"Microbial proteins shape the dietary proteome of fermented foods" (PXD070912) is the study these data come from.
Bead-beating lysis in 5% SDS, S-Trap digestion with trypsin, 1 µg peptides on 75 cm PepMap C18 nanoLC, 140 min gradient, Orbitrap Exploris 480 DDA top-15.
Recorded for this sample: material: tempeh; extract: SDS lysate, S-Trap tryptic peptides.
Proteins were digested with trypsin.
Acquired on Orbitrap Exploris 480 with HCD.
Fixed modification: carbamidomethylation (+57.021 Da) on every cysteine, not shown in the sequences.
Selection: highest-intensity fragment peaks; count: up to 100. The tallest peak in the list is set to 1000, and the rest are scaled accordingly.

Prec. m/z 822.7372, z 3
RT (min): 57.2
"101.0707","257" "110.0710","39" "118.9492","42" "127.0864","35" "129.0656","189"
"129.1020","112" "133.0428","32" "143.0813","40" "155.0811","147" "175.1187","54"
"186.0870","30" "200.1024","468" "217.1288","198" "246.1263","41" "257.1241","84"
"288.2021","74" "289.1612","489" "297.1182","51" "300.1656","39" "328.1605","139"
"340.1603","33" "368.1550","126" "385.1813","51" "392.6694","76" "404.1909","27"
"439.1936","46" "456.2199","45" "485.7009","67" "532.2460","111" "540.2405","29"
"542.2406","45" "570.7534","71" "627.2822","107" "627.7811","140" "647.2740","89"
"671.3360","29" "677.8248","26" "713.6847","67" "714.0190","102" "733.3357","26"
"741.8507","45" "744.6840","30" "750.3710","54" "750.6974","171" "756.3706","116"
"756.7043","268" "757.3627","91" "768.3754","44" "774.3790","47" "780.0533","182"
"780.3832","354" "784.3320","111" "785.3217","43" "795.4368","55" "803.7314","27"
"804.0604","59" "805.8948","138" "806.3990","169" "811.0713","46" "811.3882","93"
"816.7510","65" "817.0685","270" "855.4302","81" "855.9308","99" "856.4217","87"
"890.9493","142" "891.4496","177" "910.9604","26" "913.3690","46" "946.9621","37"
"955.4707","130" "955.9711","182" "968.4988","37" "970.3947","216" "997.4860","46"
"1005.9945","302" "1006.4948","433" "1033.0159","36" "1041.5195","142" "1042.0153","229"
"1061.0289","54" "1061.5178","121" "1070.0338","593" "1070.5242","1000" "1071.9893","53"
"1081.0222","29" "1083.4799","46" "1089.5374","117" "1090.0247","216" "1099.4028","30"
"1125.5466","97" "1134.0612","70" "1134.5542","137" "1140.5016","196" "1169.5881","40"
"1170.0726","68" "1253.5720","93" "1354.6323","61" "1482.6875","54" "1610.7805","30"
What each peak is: {"y1": 175.1187, "y2": 289.1612, "y3": 404.1909, "y4": 532.2460, "y5": 647.2740, "y6": 784.3320, "y6^2": 392.6694, "y7": 913.3690, "y8": 970.3947, "y8^2": 485.7009, "y9": 1083.4799, "y9^2": 542.2406, "y10": 1140.5016, "y10^2": 570.7534, "y12": 1354.6323, "y12^2": 677.8248, "y13": 1482.6875, "y13^2": 741.8507, "y14": 1610.7805, "y14^2": 805.8948, "y15^2": 855.4302, "y16^2": 890.9493, "y17^2": 955.4707, "y18^2": 1005.9945, "y19^2": 1041.5195, "y21^2": 1134.0612, "y21^3": 756.3706, "y22^3": 780.0533, "y23^3": 803.7314, "b2": 129.0656, "b3": 200.1024, "b4": 328.1605, "b5": 385.1813, "b6": 456.2199, "b10": 856.4217, "y13-NH3^2": 733.3357, "y17-NH3^2": 946.9621, "y18-NH3^2": 997.4860, "y20-NH3^2": 1061.5178, "y21-NH3^2": 1125.5466, "b5-NH3": 368.1550, "b6-NH3": 439.1936, "b7-NH3": 540.2405, "a2": 101.0707, "a4": 300.1656, "int. AA": 143.0813, "int. QG": 186.0870, "int. AQG": 257.1241, "Imm-H": 110.0710, "y21^3 iso1": 756.7043, "y22^3 iso1": 780.3832, "y23^3 iso1": 804.0604, "y14^2 iso1": 806.3990, "y15^2 iso1": 855.9308, "y16^2 iso1": 891.4496, "y17^2 iso1": 955.9711, "y18^2 iso1": 1006.4948, "y19^2 iso1": 1042.0153, "y21^2 iso1": 1134.5542}
What it could be:
#1 GAAQGATEAVKQTLGLGEHDQDNR | 0.99
Elemental formula: C100H164N34O39
Calculated mass: 2465.1895 Da
Precursor error: +0.1 ppm
Explained intensity: 61%
Bonds covered: 22 of 23
Neutral mass: 2465.190 Da
Order not fixed by the main ion series: T13-L14